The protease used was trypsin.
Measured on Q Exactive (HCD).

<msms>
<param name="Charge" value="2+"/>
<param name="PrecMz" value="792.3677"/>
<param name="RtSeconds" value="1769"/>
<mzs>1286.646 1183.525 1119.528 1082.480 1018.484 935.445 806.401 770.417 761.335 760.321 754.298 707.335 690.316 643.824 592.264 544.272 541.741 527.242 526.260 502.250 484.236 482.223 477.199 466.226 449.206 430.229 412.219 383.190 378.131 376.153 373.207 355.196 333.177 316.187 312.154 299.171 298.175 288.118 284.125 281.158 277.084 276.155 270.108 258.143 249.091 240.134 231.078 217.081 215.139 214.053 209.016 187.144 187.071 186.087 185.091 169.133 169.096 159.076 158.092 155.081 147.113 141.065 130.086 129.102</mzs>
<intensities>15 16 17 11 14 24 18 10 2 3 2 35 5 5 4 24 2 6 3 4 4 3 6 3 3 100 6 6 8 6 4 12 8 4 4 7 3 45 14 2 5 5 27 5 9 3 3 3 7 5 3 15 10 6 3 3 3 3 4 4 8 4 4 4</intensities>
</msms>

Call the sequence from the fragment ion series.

The precursor, m/z 792.3677 with charge state 2+, has neutral mass 1582.721 Da.

y series, C-terminal end first, starting from the mass of water plus a proton (19.018):
y1 147.113: +128.095 = K
y2 276.155: +129.042 = E
y3 333.177: +57.022 = G
y4 430.229: +97.052 = P
y5 544.272: +114.043 = N
y6 707.335: +163.063 = Y
y7 806.401: +99.066 = V
y8 935.445: +129.044 = E
y9 1082.480: +147.035 = M(+15.99)
y10 1183.525: +101.045 = T
The whole peptide (MH+) lies 400.20 above the last y ion, matching a gap, left open

b series, N-terminal residue first, counted from a proton (1.007):
b ion 187.071: +186.064 = a mass that would fit W, or A + D, or E + G
b ion 288.118: +101.047 = T
b ion 502.250: +214.132 = a mass that would fit L/I + T

Across the two ladders, b 288.118 to the complement of y 1183.525: 113.09 = L/I

Putting the steps together: [186.064]TLTM[Oxidation]EVYNPGEK. This is not a full sequence. L stands for leucine or isoleucine, which have the same mass.

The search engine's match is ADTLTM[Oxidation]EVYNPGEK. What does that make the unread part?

The gap of 186.064 is AD, calculated 186.064.
The peptide's calculated mass is 1582.718 Da.

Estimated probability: 0.99
Peak assignments:
m/z 147.113: y1
m/z 276.155: y2
m/z 333.177: y3
m/z 430.229: y4
m/z 544.272: y5
m/z 707.335: y6
m/z 806.401: y7
m/z 935.445: y8
m/z 1082.480: y9
m/z 541.741: y9 2+
m/z 1183.525: y10
m/z 592.264: y10 2+
m/z 187.071: b2
m/z 288.118: b3
m/z 502.250: b5
m/z 129.102: y1-H2O
m/z 130.086: y1-NH3
m/z 258.143: y2-H2O
m/z 412.219: y4-H2O
m/z 526.260: y5-H2O
m/z 527.242: y5-NH3
m/z 1018.484: y9-CH4SO
m/z 1119.528: y10-CH4SO
m/z 270.108: b3-H2O
m/z 383.190: b4-H2O
m/z 484.236: b5-H2O
m/z 760.321: b7-H2O
m/z 159.076: a2
m/z 155.081: int. PG
m/z 187.144: int. TL-CO
m/z 215.139: int. TL
m/z 217.081: int. DT
m/z 231.078: int. TM[Oxidation]-H2O
m/z 249.091: int. TM[Oxidation]
m/z 277.084: int. M[Oxidation]E
m/z 284.125: int. PGE
m/z 298.175: int. TLT-H2O
m/z 316.187: int. TLT
m/z 376.153: int. M[Oxidation]EV
m/z 378.131: int. TM[Oxidation]E
m/z 477.199: int. TM[Oxidation]EV